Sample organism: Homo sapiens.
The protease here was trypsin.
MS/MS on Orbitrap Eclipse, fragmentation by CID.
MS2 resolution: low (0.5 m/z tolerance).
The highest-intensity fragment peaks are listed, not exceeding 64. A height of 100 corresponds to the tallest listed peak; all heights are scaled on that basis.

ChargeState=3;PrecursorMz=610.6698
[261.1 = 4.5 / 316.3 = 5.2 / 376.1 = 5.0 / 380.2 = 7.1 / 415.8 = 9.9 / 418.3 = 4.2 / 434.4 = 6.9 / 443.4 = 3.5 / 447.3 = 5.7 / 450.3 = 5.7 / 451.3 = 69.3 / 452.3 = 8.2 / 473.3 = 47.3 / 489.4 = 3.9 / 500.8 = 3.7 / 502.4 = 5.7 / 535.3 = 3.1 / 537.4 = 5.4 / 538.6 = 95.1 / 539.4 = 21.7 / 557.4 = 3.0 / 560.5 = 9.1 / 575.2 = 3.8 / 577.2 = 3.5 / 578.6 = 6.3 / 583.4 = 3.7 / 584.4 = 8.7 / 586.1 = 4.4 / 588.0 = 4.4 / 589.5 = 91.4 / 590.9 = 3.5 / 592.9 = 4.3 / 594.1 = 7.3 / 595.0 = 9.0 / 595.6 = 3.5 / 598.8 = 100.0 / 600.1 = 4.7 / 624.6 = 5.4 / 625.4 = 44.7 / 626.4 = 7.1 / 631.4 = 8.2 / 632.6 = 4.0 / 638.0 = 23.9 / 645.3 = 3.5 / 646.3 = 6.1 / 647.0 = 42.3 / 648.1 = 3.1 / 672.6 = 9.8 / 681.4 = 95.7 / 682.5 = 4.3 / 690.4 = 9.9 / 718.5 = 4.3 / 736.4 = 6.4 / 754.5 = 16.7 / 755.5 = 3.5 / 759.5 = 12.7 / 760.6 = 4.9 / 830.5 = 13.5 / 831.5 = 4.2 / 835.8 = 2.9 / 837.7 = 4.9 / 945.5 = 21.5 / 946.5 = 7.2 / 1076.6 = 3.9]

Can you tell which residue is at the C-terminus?
K = lysine.

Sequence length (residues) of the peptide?
The peptide is 12 residues long.

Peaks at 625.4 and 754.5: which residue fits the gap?
The residue matching the gap of 129.1 is glutamate (E), residue mass 129.0.

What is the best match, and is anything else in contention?
  [+304.2071]-LAAAQADMESSK[+304.2071] (0.99)

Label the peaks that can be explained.
415.8: b6 2+
418.3: b1
451.3: y1
452.3: y1 isotope
473.3: b7 2+
489.4: b2
500.8: y6 2+
538.6: b8 2+
560.5: b3
625.4: y3
626.4: y3 isotope
631.4: b4
638.0: b10-H2O 2+
647.0: b10 2+
681.4: b11-H2O 2+
690.4: b11 2+
736.4: y4-H2O
754.5: y4
755.5: y4 isotope
759.5: b5
760.6: b5 isotope
830.5: b6
831.5: b6 isotope
945.5: b7
946.5: b7 isotope
1076.6: b8

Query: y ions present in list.
y1, y3, y4 and y6.

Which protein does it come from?
Guanylate kinase (GUK1, Q16774), residues 149 to 160.

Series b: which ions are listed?
b1, b2, b3, b4, b5, b6, b7, b8, b10 and b11.